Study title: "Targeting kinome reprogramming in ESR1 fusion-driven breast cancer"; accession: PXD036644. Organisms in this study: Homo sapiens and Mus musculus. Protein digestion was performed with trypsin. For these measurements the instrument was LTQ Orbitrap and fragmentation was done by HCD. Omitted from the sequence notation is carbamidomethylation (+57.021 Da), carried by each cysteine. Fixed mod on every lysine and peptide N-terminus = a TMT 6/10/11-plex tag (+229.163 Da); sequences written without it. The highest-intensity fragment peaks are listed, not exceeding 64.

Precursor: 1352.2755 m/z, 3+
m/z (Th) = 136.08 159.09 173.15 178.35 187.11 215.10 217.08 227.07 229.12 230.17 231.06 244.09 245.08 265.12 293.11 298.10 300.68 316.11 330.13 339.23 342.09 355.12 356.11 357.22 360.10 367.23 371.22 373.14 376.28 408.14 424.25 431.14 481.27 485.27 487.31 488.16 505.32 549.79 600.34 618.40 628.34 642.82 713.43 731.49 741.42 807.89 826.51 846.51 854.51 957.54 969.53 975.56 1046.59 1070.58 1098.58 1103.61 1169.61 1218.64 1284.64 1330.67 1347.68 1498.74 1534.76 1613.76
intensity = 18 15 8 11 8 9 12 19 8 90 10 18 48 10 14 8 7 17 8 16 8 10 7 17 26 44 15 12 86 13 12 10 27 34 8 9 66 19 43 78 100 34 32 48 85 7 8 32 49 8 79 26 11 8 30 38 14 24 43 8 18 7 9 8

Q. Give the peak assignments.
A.
136.08,imm(Y)
159.09,imm(W)
187.11,DV-CO internal
215.10,DV internal
217.08,DE-CO internal
227.07,DE-H2O internal
229.12,LD internal
230.17,whole tag
231.06,DD internal
244.09,DQ internal
245.08,DE internal
265.12,EY-CO internal
293.11,EY internal
298.10,DEA-H2O internal
316.11,DEA internal
330.13,DVD internal
339.23,a1
342.09,DDE-H2O internal
355.12,EDQ-H2O internal
360.10,DDE internal
367.23,b1
371.22,b5++
373.14,EDQ internal
376.28,y1
408.14,DEY internal
424.25,b2
431.14,DEAD internal
481.27,b3
485.27,b7++
487.31,y2-H2O
488.16,DEDQ internal
505.32,y2
549.79,b8++
600.34,a4
618.40,y3
628.34,b4
642.82,b10++
713.43,a5
731.49,y4
741.42,b5
826.51,a6
846.51,y5
854.51,b6
957.54,y6-H2O
969.53,b7
975.56,y6
1046.59,y7
1070.58,a8
1098.58,b8
1103.61,y8
1169.61,b9
1218.64,y9
1284.64,b10
1347.68,y10
1498.74,b12
1613.76,b13

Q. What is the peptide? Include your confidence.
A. HGGFILDEADVDDEYEDEDQWEDGAEDILEK, 99%

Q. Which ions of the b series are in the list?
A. b1, b2, b3, b4, b5, b6, b7, b8, b9, b10, b12 and b13.

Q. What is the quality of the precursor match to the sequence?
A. The expected m/z is 1352.2796, making the error -3.0 ppm.

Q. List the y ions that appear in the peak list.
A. y1, y2, y3, y4, y5, y6, y7, y8, y9 and y10.

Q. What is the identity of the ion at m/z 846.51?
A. The annotation at m/z 846.51 is y5, which stands for the last 5 residues (DILEK), charge 1+.